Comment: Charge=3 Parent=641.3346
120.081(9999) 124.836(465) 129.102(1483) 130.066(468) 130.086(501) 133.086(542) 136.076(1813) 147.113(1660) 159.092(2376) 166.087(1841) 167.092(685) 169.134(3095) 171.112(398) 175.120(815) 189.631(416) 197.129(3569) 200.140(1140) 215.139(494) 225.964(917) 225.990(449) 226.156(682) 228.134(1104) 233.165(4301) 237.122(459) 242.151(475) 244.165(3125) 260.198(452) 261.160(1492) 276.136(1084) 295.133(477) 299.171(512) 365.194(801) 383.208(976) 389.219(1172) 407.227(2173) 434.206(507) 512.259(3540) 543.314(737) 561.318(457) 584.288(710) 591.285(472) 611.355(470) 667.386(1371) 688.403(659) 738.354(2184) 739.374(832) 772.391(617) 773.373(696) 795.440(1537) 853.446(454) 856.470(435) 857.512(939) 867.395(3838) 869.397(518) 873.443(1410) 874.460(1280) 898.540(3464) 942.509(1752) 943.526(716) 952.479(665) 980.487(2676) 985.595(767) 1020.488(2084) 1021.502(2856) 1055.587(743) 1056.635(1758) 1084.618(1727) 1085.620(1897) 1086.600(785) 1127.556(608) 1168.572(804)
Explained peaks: 147.11 -> y1, 244.17 -> y2, 407.23 -> y3, 667.39 -> y5, 795.44 -> y6, 942.51 -> y7, 1055.59 -> y8, 365.19 -> b3, 512.26 -> b4, 738.35 -> b6, 867.40 -> b7, 434.21 -> b7^2, 980.49 -> b8, 1127.56 -> b9, 129.10 -> y1-H2O, 130.09 -> y1-NH3, 226.16 -> y2-H2O, 389.22 -> y3-H2O, 167.09 -> a1, 120.08 -> Imm-F, 136.08 -> Imm-Y
Rank 1: (cam)-HGIFPEELFQFLYPK
Probability correct: 50%
Next best: H(cam)GIFPEELFQFLYPK 20%; something unlisted 30%
Neutral mass: 1920.982 Da

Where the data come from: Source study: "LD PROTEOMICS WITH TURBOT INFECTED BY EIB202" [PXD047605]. In terms of species, the sample is from Scophthalmus maximus. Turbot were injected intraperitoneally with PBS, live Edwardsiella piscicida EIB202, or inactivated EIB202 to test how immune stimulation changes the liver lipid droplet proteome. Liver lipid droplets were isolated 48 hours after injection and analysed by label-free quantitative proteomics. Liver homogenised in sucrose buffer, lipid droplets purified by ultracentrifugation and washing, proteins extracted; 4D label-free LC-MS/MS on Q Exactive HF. Recorded for this sample: material: liver lipid droplets; time: 48 hours post-injection; treatment: PBS injection (control). Peptides were produced with trypsin as the protease. Instrument: Q Exactive HF, HCD.